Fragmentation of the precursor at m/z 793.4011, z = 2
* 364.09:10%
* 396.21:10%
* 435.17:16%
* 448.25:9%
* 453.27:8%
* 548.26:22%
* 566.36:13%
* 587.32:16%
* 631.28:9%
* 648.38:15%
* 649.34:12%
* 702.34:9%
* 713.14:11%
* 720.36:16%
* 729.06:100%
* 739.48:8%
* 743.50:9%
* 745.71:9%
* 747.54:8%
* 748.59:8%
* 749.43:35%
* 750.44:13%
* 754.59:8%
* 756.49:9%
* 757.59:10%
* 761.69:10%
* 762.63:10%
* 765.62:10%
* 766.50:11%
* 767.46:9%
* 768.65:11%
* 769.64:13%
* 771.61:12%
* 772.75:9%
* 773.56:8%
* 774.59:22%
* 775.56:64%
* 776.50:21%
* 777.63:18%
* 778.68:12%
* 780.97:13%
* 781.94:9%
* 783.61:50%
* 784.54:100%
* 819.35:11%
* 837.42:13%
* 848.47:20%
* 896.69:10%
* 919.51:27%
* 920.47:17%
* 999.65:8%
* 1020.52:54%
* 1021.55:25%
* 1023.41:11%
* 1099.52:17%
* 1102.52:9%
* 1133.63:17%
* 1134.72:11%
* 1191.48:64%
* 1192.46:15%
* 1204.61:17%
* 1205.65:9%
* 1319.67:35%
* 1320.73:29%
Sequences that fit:
1. (ac)-SHDALTAVTSLSVDK [favoured, 80%]
2. something else [outside chance, 20%]
Measured neutral mass: 1584.788 Da
Ion assignments: 729.06: y14^2+ | 784.54: parent-H2O^2+ | 1020.52: y10 | 1319.67: y13 | 749.43: y7 | 1320.73: y13 isotope | 919.51: y9 | 1021.55: y10 isotope | 548.26: b5-H2O | 848.47: y8 | 1204.61: y12 | 1133.63: y11 | 435.17: b4-H2O | 648.38: y6 | 837.42: b8 | 566.36: b5 | 750.44: y7 isotope | 1134.72: y11 isotope | 819.35: b8-H2O | 364.09: b3-H2O | 448.25: y4 | 1205.65: y12 isotope | 631.28: y6-NH3 | 453.27: b4

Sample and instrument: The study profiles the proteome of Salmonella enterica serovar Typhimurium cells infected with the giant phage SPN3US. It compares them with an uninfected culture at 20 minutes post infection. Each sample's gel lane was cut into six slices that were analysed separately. Protease: trypsin. The peptides were measured on LTQ Orbitrap Velos. MS2 resolution: low (0.5 m/z tolerance).